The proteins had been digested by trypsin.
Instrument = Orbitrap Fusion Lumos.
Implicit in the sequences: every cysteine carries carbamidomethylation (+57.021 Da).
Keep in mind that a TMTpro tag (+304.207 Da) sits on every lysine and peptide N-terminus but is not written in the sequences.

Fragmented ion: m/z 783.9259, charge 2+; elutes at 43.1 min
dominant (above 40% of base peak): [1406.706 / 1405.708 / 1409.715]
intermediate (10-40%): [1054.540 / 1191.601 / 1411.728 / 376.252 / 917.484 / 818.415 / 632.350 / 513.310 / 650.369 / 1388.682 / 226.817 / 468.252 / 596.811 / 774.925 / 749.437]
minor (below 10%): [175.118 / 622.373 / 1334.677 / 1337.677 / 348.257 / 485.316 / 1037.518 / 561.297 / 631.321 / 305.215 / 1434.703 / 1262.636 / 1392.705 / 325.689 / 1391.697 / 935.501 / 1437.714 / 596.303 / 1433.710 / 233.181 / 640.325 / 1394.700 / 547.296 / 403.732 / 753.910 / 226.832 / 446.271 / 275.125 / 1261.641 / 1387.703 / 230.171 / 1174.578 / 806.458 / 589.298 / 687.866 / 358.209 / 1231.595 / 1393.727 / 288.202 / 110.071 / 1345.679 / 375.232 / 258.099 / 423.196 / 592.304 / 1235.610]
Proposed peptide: AHHVGEWASLR - secure
Formula: C64[13C]7H108N20[15N]2O18; Calculated monoisotopic mass: 1565.8387 Da; Mass error: -1.0 ppm; Share of listed intensity explained: 47%; Precursor neutral mass: 1565.837 Da
Peak assignments: 175.118 -> y(1); 288.202 -> y(2); 375.232 -> y(3); 446.271 -> y(4); 632.350 -> y(5); 818.415 -> y(7); 917.484 -> y(8); 1054.540 -> y(9); 1191.601 -> y(10); 596.303 -> y(10) 2+; 376.252 -> b(1); 513.310 -> b(2); 650.369 -> b(3); 749.437 -> b(4); 806.458 -> b(5); 403.732 -> b(5) 2+; 935.501 -> b(6); 468.252 -> b(6) 2+; 561.297 -> b(7) 2+; 596.811 -> b(8) 2+; 640.325 -> b(9) 2+; 358.209 -> y(3)-NH3; 1037.518 -> y(9)-NH3; 1174.578 -> y(10)-NH3; 1261.641 -> b(9)-H2O; 631.321 -> b(9)-H2O 2+; 687.866 -> b(10)-H2O 2+; 348.257 -> a(1); 485.316 -> a(2); 622.373 -> a(3); 774.925 -> parent-H2O 2+; 275.125 -> internal HH; 423.196 -> internal HVGE; 110.071 -> imm. H; 305.215 -> cleaved tag